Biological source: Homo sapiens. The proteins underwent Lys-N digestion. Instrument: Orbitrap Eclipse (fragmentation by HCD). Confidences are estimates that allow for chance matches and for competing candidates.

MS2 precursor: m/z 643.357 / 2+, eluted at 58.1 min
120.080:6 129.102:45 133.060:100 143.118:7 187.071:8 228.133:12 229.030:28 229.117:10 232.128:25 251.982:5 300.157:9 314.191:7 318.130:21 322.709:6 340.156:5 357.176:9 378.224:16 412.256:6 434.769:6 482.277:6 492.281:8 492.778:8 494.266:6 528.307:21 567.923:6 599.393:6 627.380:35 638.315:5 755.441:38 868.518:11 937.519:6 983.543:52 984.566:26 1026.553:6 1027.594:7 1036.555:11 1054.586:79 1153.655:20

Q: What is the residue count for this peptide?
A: Residue count: 12.

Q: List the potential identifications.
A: KASLQVQLDAVN 99%

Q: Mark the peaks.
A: {"133.06": "y1", "232.13": "y2", "528.31": "b5", "627.38": "b6", "314.19": "b6^2+", "755.44": "b7", "378.22": "b7^2+", "868.52": "b8", "434.77": "b8^2+", "983.54": "b9", "492.28": "b9^2+", "1054.59": "b10", "1153.66": "b11", "187.07": "internal DA", "228.13": "internal QV", "229.12": "internal LD", "300.16": "internal LDA", "357.18": "internal QLD", "492.78": "b9^2+ iso1"}

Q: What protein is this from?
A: Tripartite motif-containing protein 2 (TRIM2, Q9C040), residues 162 to 173.

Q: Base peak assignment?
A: The peak at m/z 133.060 is the ion y1, which here means the last residue (N), charge 1+.

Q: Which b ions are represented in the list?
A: b5, b6, b7, b8, b9, b10 and b11.

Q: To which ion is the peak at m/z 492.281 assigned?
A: Assignment for m/z 492.281: b9^2+, i.e. the first 9 residues (KASLQVQLD), charge 2+.